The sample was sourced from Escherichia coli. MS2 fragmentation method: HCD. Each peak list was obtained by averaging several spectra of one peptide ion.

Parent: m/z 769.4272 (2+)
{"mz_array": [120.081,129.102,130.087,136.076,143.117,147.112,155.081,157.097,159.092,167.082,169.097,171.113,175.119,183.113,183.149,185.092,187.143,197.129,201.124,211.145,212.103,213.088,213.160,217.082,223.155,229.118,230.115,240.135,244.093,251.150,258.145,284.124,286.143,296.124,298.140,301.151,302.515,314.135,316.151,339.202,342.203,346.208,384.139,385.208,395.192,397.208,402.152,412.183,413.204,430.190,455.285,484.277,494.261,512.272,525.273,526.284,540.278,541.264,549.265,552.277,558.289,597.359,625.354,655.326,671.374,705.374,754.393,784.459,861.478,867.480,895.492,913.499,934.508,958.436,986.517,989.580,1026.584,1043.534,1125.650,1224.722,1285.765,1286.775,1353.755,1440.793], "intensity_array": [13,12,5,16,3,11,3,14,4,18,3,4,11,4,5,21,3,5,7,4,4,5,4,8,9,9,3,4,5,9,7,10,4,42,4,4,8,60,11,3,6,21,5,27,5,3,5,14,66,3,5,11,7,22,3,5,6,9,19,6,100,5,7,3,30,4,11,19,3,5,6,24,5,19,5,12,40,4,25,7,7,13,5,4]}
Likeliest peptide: PSEVVLEILPDAQK (confidence 99%)
PTMs: none; Chemical formula: C69H116N16O23; Cleavages seen: 11 of 13; Protein's organism: Escherichia coli
Peaks accounted for: {"y(1)-H2O": 129.102, "y(1)-NH3": 130.087, "y(1)": 147.112, "a(2)": 157.097, "b(2)-H2O": 167.082, "internal LP-CO": 183.149, "b(2)": 185.092, "internal EV-CO": 201.124, "internal LP": 211.145, "internal PD": 213.088, "internal VL": 213.160, "internal SE": 217.082, "internal EV": 229.118, "y(2)-NH3": 258.145, "internal PDA": 284.124, "a(3)": 286.143, "b(3)-H2O": 296.124, "internal SEV-H2O": 298.140, "b(3)": 314.135, "internal SEV": 316.151, "internal VLE": 342.203, "y(3)": 346.208, "a(4)": 385.208, "b(4)-H2O": 395.192, "internal LPDA": 397.208, "internal PDAQ": 412.183, "b(4)": 413.204, "internal VLEI": 455.285, "a(5)": 484.277, "b(5)-H2O": 494.261, "b(5)": 512.272, "y(5)-H2O": 540.278, "y(5)-NH3": 541.264, "y(5)": 558.289, "a(6)": 597.359, "b(6)": 625.354, "y(6)": 671.374, "b(7)": 754.393, "y(7)": 784.459, "b(8)": 867.480, "y(8)-H2O": 895.492, "y(8)": 913.499, "y(9)": 1026.584, "y(10)": 1125.650, "y(11)": 1224.722, "y(12)": 1353.755, "y(13)": 1440.793}